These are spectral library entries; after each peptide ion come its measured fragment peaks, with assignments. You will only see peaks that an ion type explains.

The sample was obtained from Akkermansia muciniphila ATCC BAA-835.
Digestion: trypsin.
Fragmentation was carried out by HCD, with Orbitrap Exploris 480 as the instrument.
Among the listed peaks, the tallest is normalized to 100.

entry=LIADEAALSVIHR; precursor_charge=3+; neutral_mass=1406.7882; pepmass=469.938
{102.055, 18.4} = imm E
{159.076, 37.1} = int. AD-CO
{175.119, 38.5} = y1
{187.071, 41.5} = int. AD
{199.181, 84.3} = a2
{227.176, 18.6} = b2
{312.180, 15.3} = y2
{316.114, 36.0} = int. ADE
{387.150, 23.7} = int. ADEA
{425.263, 27.5} = y3
{524.331, 20.9} = y4
{591.315, 18.2} = y11^2
{611.362, 100.0} = y5
{724.446, 62.4} = y6
{795.484, 57.1} = y7
{866.524, 29.5} = y8
Certainty: confident

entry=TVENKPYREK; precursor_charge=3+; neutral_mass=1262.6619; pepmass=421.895
{102.055, 3.7} = imm E
{129.102, 45.8} = y1-H2O
{173.128, 100.0} = a2
{201.123, 16.0} = b2
{243.145, 6.0} = int. NK
{244.093, 4.3} = int. EN
{346.691, 4.6} = y5^2
{410.738, 6.8} = y6^2
{467.758, 10.2} = y7^2
{523.274, 52.5} = y8-H2O^2
{532.280, 50.3} = y8^2
{573.302, 3.7} = y9-NH3^2
{581.813, 22.0} = y9^2
{595.318, 6.4} = y4
{675.349, 6.3} = y5-NH3
{692.372, 97.1} = y5
{820.467, 7.5} = y6
{934.516, 3.5} = y7
Certainty: confident

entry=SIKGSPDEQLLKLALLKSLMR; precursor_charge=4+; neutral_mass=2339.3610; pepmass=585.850
{102.055, 17.8} = imm E
{173.128, 95.9} = a2
{201.123, 18.0} = b2
{317.689, 16.1} = y5^2
{473.272, 24.2} = b5
{506.276, 100.0} = y4
{522.835, 18.1} = y9^2
{535.820, 48.4} = y19^4
{536.070, 59.7} = y19^4 13C
{623.373, 56.7} = y16^3
{634.369, 59.8} = y5
{643.424, 45.8} = y11^2
{671.394, 22.2} = y18^3
{685.352, 19.8} = b7
{699.968, 22.5} = y12^2
{714.090, 58.0} = y19^3
{747.455, 30.0} = y6
{814.392, 15.9} = b8
{860.541, 14.5} = y7
{931.575, 21.0} = y8
{934.557, 17.0} = y16^2
{1044.661, 16.3} = y9
Certainty: confident